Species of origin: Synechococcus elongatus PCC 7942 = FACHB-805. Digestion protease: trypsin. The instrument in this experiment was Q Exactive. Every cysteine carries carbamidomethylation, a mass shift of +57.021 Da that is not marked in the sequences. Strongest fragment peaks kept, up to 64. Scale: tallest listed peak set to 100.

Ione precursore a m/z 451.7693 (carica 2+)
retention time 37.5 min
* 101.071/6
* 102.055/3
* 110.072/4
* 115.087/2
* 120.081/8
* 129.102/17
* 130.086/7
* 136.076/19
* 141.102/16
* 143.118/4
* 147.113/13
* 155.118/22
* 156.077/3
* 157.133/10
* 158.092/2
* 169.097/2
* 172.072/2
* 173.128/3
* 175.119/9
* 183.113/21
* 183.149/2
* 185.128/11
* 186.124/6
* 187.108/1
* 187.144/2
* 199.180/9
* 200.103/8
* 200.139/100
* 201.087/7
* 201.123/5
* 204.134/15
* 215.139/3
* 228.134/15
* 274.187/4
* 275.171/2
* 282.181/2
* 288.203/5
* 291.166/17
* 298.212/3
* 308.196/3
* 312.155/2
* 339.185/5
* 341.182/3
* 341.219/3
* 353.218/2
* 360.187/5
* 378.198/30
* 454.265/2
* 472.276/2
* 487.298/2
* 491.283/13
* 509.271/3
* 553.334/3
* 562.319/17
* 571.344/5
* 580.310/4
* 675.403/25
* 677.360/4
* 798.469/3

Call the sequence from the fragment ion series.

The precursor ion (m/z 451.7693, charge 2+) has a neutral mass of 901.524 Da.

y series, reading in from the C-terminus, initial value water plus a proton (19.018):
y1 147.113: +128.095 = K
y2 204.134: +57.021 = G
y3 291.166: +87.032 = S
y4 378.198: +87.032 = S
y5 491.283: +113.085 = L/I
y6 562.319: +71.036 = A
y7 675.403: +113.084 = L/I
Taking the last y ion from MH+ leaves 227.13 = possibly A + R, or L/I + N, or Q + V

Starting from a proton (1.007), the b series reads from the N-terminus:
b2 228.134: +227.127 = possibly A + R, or L/I + N, or Q + V
b3 341.219: +113.085 = L/I

Combined: [227.127 Da]LALSSGK. These steps give only the mass of each gap. Leu and Ile weigh the same, so both are written L.

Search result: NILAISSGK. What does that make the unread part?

- NI: calculated 227.127, observed 227.127
Total: 901.523 Da calculated, 901.524 Da from the precursor.

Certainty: very high, 99%
Assignments: a2 at 200.139; y4 at 378.198; y7 at 675.403; int(IS-H2O) at 183.113; y1-H2O at 129.102; y6 at 562.319; y3 at 291.166; y2 at 204.134; b2 at 228.134; y5 at 491.283; y1 at 147.113; int(LA) at 185.128; int(LA-CO) at 157.133; y1-NH3 at 130.086; y2-H2O at 186.124; y4-H2O at 360.187; int(IS) at 201.123; b3 at 341.219; int(ILA) at 298.212; int(IS-CO) at 173.128; y2-NH3 at 187.108